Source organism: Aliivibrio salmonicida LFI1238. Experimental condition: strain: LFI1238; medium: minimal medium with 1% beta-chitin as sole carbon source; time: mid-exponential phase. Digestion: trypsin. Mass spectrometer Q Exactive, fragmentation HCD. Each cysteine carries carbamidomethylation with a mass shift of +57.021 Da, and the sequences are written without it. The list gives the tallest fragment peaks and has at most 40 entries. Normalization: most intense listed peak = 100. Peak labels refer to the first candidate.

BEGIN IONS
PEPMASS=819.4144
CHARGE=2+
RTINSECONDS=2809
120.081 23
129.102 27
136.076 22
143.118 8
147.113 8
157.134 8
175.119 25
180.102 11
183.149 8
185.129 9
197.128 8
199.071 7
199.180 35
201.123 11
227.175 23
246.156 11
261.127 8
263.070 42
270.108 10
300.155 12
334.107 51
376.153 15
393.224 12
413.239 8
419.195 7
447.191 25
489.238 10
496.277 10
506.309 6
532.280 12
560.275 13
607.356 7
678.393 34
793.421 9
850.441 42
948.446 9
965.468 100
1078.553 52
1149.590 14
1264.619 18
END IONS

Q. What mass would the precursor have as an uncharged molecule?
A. Using (m/z − 1.00728) × 2, the mass is 1636.814 Da.

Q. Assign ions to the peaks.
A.
* 175.119 = y1+ +R
* 246.156 = y2+ +A
* 393.224 = y3+ +F
* 506.309 = y4+ +L
* 607.356 = y5+ +T
* 678.393 = y6+ +A
* 793.421 = y7+ +D
* 850.441 = y8+ +G
* 965.468 = y9+ +N[Deamidated]
* 1078.553 = y10+ +L
* 1149.590 = y11+ +A
* 1264.619 = y12+ +D
* 227.175 = b2+ +LL
* 489.238 = b4+ +M[Oxidation]D
* 560.275 = b5+ +A
* 948.446 = y9-NH3+
* 496.277 = b5-CH4SO+
* 199.180 = a2+
* 532.280 = a5+
* 157.134 = internal-AL-CO
* 185.129 = internal-AL
* 261.127 = internal-LM[Oxidation]
* 263.070 = internal-M[Oxidation]D
* 300.155 = internal-DAL
* 334.107 = internal-M[Oxidation]DA
* 376.153 = internal-LM[Oxidation]D
* 447.191 = internal-LM[Oxidation]DA
* 120.081 = imm(F)

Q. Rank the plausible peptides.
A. LLM[Oxidation]DALN[Deamidated]GDATLFAR
Estimated probability: 0.99

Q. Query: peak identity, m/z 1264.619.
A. m/z 1264.619 is assigned as y12+, that is, the last 12 residues (DALNGDATLFAR), charge 1+.

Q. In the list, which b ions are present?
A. b2, b4 and b5.